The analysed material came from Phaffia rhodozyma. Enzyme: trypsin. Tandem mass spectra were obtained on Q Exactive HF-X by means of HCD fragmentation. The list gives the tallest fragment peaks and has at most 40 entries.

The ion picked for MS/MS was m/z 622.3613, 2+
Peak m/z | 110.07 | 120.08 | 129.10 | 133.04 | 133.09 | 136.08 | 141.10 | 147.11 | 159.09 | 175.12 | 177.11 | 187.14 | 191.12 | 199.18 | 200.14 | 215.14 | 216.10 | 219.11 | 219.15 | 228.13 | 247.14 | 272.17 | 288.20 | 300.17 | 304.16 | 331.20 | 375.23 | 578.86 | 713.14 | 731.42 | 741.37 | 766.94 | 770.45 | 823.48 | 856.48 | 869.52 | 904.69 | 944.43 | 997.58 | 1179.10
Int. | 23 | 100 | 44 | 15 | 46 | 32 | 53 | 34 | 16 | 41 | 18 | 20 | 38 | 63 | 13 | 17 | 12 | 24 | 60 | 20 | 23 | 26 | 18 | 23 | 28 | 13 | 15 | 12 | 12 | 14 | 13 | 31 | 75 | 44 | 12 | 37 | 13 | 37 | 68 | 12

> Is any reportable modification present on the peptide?
The answer is no.

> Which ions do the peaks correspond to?
y1+ = 175.12 | y2+ = 288.20 | y7+ = 770.45 | y8+ = 869.52 | y10+ = 997.58 | b2+ = 247.14 | b3+ = 304.16 | a2+ = 219.15 | int. VGA = 228.13 | immonium F = 120.08

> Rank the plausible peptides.
* FVGAVGNTPLIR 0.99

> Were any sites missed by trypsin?
No.

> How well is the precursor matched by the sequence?
The theoretical value, m/z 622.3615, yields a relative error of -0.3 ppm.

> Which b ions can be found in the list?
b2 and b3.